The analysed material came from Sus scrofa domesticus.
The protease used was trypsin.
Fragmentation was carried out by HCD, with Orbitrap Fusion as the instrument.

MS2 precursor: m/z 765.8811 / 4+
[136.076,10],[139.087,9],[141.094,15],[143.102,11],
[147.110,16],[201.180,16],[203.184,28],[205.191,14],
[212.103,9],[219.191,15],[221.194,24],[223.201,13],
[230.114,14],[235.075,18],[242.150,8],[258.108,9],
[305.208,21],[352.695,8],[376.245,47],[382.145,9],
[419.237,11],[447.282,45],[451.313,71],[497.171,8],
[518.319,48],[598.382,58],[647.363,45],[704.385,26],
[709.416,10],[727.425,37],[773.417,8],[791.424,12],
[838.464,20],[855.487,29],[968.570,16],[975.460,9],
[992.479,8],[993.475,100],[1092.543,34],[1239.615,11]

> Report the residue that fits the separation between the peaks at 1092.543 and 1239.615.
A gap of 147.072 fits phenylalanine (F), residue mass 147.068.

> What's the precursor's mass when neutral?
3059.495 Da, where the mass equals 4 times (m/z − 1.00728).

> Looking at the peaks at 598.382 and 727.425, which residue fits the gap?
The gap equals 129.043 and corresponds to glutamate (E), which has a residue mass of 129.043.

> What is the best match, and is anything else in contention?
(itraq8)-AAAEGSSN(deam)VFSM(ox)FDQTQIQEFK(itraq8)
Match probability: 0.98

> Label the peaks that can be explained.
212.103 = int(QT-18) | 230.114 = int(QT) | 235.075 = int(SM(ox)) | 242.150 = int(QI) | 258.108 = int(QE) | 376.245 = b1 | 419.237 = y4-18(2+) | 447.282 = b2 | 451.313 = y1 | 497.171 = int(SM(ox)FD) | 518.319 = b3 | 598.382 = y2 | 647.363 = b4 | 704.385 = b5 | 709.416 = y3-18 | 727.425 = y3 | 773.417 = b6-18 | 791.424 = b6 | 838.464 = y4-17 | 855.487 = y4 | 968.570 = y5 | 975.460 = b8-18 | 993.475 = b8 | 1092.543 = b9 | 1239.615 = b10

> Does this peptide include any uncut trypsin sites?
It has none.